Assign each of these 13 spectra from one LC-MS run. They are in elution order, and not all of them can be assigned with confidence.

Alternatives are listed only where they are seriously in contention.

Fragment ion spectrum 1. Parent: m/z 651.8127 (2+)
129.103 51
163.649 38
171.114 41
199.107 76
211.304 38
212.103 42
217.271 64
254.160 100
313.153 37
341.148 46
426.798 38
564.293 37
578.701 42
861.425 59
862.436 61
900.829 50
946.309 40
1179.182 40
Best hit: TPNEPAESGTATK (90%)
Observed mass: 1301.611 Da
Assignments: y1-H2O = 129.103; a2 = 171.114; b2 = 199.107; b3 = 313.153; int(PNE) = 341.148; y6 = 564.293; y9 = 861.425; y9 isotope = 862.436

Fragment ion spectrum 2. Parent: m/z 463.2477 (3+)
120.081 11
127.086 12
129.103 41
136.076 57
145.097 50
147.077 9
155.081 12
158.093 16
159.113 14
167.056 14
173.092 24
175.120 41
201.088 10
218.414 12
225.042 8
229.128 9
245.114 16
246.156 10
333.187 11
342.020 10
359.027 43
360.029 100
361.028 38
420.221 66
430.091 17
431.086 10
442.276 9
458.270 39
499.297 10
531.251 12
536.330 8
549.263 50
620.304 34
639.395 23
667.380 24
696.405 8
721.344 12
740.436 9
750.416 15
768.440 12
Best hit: TALRGPATAESSAR (99%)
Observed mass: 1386.721 Da
Assignments: a2 = 145.097; b2-H2O = 155.081; y1-NH3 = 158.093; b2 = 173.092; y1 = 175.120; int(AE) = 201.088; y2-NH3 = 229.128; y2 = 246.156; y3 = 333.187; y4 = 420.221; b4 = 442.276; b5 = 499.297; y5-H2O = 531.251; y5 = 549.263; y6 = 620.304; a7 = 639.395; b7 = 667.380; y7 = 721.344; a8 = 740.436; b8-H2O = 750.416; b8 = 768.440

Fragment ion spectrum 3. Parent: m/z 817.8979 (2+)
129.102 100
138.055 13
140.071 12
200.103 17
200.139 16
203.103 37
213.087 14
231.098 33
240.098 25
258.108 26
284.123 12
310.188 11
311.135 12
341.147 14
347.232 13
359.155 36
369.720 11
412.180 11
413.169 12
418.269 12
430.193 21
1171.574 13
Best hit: TEQATEQATEQAKLS (90%)
From protein: Glutathione peroxidase (ALT_1573, A0AAN5YS62); Protein positions: 185-199; Observed mass: 1633.781 Da
Assignments: int(QA) = 200.103; int(AK) = 200.139; a2 = 203.103; b2-H2O = 213.087; b2 = 231.098; int(EQ-H2O) = 240.098; int(EQ) = 258.108; b3-H2O = 341.147; y3 = 347.232; b3 = 359.155; b4-H2O = 412.180; b4-NH3 = 413.169; y4 = 418.269; b4 = 430.193

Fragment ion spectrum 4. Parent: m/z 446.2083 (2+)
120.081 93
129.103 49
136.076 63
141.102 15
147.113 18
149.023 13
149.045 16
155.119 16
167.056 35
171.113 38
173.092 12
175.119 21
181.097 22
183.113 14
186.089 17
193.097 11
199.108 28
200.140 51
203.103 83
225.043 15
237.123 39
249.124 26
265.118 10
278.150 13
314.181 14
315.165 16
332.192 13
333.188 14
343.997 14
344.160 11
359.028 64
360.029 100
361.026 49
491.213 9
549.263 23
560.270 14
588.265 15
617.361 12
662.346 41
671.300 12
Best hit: TPPTYEPS (45%); or other (55%)
Observed mass: 890.402 Da
Assignments: Y immonium = 136.076; a2 = 171.113; b2-H2O = 181.097; b2 = 199.108; y2 = 203.103; b3-H2O = 278.150; int(PTYE) = 491.213; b5 = 560.270; int(PPTYE) = 588.265; b6-H2O = 671.300

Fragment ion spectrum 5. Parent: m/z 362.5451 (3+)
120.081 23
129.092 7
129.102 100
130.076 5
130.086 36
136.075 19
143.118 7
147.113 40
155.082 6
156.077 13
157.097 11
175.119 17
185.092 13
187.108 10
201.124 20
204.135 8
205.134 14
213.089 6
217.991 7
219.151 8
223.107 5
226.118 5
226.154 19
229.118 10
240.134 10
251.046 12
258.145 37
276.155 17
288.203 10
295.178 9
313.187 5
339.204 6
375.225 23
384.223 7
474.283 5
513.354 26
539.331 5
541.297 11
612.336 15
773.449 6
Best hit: SPKIDAVVEK (50%); or SPKLDAVVEK (50%)
These differ only by I and L, which have the same mass.
Observed mass: 1084.613 Da
Assignments under the best match: y1-H2O = 129.102; y1-NH3 = 130.086; y1 = 147.113; b3++ = 157.097; b2 = 185.092; y2-H2O = 258.145; y2 = 276.155; b3-H2O = 295.178; b3 = 313.187; y3 = 375.225; b5 = 541.297; b6 = 612.336; y7 = 773.449

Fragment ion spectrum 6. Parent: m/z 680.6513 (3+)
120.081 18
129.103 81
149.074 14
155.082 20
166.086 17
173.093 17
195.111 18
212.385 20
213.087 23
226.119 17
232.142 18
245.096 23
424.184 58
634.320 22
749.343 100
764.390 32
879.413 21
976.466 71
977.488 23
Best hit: PPNDPIDPM[+15.9949]APDSSTKEGR (75%); or PPNDPLDPM[+15.9949]APDSSTKEGR (15%)
These differ only by I and L, which have the same mass.
Observed mass: 2038.932 Da
Assignments under the best match: b2 = 195.111; int(DP) = 213.087; y2 = 232.142; int(PM[+15.9949]) = 245.096; b4 = 424.184; b6 = 634.320; b7 = 749.343; y7 = 764.390; y8 = 879.413; y9 = 976.466

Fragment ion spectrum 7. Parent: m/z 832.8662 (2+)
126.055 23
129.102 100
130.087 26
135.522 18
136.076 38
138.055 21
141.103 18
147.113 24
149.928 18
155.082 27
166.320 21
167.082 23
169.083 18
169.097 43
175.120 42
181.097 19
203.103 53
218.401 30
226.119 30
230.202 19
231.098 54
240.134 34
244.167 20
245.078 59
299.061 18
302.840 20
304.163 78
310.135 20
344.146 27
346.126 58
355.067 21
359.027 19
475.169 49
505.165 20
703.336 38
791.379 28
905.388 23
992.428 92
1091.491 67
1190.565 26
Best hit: TEDEVVSSDLNGDER (99%)
Observed mass: 1663.718 Da
Assignments: y1 = 175.120; a2 = 203.103; b2 = 231.098; int(ED) = 245.078; y2 = 304.163; int(DEV) = 344.146; b3 = 346.126; b4 = 475.169; y6 = 703.336; y8 = 905.388; y9 = 992.428; y10 = 1091.491; y11 = 1190.565

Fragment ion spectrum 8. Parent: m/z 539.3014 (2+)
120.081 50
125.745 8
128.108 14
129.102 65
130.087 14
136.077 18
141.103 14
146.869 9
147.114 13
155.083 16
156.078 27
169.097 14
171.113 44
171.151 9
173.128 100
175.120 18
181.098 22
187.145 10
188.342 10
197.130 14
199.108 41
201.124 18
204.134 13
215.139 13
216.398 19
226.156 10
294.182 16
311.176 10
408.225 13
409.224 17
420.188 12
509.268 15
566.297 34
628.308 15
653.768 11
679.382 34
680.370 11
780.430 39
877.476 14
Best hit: TVPTIGTNFK (99%)
Observed mass: 1076.588 Da
Assignments: F immonium = 120.081; y1-H2O = 129.102; y1-NH3 = 130.087; y1 = 147.114; int(IG) = 171.113; a2 = 173.128; int(PT-H2O) = 181.098; int(TI-CO) = 187.145; int(VP) = 197.130; int(PT) = 199.108; b2 = 201.124; int(TI) = 215.139; y2 = 294.182; y3 = 408.225; int(GTNF) = 420.188; y4 = 509.268; y5 = 566.297; y6 = 679.382; y7 = 780.430; y8 = 877.476

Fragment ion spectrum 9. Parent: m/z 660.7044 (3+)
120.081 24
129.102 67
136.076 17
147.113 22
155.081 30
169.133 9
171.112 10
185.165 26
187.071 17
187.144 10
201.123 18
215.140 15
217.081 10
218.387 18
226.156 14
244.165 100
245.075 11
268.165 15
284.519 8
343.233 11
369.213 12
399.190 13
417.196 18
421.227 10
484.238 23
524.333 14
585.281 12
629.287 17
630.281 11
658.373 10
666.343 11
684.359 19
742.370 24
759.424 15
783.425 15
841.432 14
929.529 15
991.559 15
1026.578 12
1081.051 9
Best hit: IVKQGEGELPGLTDTVVPK (90%)
Observed mass: 1979.091 Da
Assignments: y1-H2O = 129.102; y1 = 147.113; a2 = 185.165; b4-H2O++ = 226.156; y2 = 244.165; int(LPG) = 268.165; y3 = 343.233; int(PGLT) = 369.213; int(TDTV) = 417.196; b8++ = 421.227; int(PGLTD) = 484.238; y6 = 658.373; y7 = 759.424; b8 = 841.432; y9 = 929.529; y10 = 1026.578

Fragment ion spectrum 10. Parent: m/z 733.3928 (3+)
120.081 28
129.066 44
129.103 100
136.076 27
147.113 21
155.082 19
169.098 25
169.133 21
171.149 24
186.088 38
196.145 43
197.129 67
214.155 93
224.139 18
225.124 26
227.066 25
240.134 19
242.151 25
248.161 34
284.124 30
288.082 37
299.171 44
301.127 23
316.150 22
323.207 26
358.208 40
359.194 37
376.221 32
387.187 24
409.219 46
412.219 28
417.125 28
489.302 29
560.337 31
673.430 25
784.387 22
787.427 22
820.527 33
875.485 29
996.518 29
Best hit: QIGQPGEKGSVEISDLAIQTK (90%)
Observed mass: 2197.157 Da
Assignments: y1-H2O = 129.103; y1 = 147.113; a2 = 214.155; b2-H2O = 224.139; b2-NH3 = 225.124; b2 = 242.151; y2 = 248.161; int(PGE) = 284.124; b3 = 299.171; int(SVE) = 316.150; y3-H2O = 358.208; y3-NH3 = 359.194; y3 = 376.221; int(SDLA) = 387.187; b4-H2O = 409.219; int(PGEK) = 412.219; y4 = 489.302; y5 = 560.337; y6 = 673.430; y8 = 875.485

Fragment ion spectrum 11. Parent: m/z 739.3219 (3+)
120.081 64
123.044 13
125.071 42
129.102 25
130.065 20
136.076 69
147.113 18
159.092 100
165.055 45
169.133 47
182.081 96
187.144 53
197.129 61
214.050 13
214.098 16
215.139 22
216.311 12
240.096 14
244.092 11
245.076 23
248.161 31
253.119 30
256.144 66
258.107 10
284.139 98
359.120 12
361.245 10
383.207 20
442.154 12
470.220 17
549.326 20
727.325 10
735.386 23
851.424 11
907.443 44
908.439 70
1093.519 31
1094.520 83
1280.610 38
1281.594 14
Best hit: TIEQSDAFGDEDQDEVLAAY (60%); or other (40%)
Observed mass: 2214.944 Da
Assignments: F immonium = 120.081; Y immonium = 136.076; y1 = 182.081; a2 = 187.144; b2-H2O = 197.129; b2 = 215.139; y2 = 253.119; int(DQD) = 359.120; b7-H2O = 727.325; y8 = 908.439

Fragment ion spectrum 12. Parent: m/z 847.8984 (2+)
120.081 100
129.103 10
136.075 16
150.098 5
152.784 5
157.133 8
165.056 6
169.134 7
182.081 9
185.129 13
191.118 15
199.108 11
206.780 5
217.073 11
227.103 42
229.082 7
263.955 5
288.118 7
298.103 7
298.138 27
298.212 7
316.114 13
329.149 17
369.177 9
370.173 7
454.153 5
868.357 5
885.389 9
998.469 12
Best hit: AIINGEGDDLPEAAFY (90%)
Observed mass: 1693.782 Da
Assignments: F immonium = 120.081; Y immonium = 136.075; a2 = 157.133; y1 = 182.081; b2 = 185.129; int(PE-CO) = 199.108; int(PE) = 227.103; int(PEA) = 298.138; b3 = 298.212; y2 = 329.149; int(PEAA) = 369.177; b9 = 885.389; b10 = 998.469

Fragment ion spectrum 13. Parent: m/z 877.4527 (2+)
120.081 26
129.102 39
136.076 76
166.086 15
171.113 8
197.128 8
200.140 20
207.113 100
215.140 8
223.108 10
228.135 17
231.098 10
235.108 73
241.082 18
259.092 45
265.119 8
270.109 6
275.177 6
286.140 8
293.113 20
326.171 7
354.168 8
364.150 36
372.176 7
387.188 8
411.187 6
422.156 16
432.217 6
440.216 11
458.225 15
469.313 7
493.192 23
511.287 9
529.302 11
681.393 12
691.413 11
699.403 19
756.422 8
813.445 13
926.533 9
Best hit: AYEEIGLDTAKINLGF (75%); or other (25%)
Observed mass: 1752.891 Da
Assignments: F immonium = 120.081; Y immonium = 136.076; y1 = 166.086; int(IG) = 171.113; int(AK) = 200.140; a2 = 207.113; y2 = 223.108; int(IN) = 228.135; int(EE-CO) = 231.098; b2 = 235.108; int(EE-H2O) = 241.082; int(EE) = 259.092; int(YE-CO) = 265.119; int(GLD) = 286.140; int(YE) = 293.113; int(EEI-H2O) = 354.168; b3 = 364.150; int(EEI) = 372.176; int(GLDT) = 387.188; int(YEE) = 422.156; int(KINL) = 469.313; b4 = 493.192; y6 = 691.413

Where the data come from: The protease used was trypsin. The instrument used was Q Exactive HF.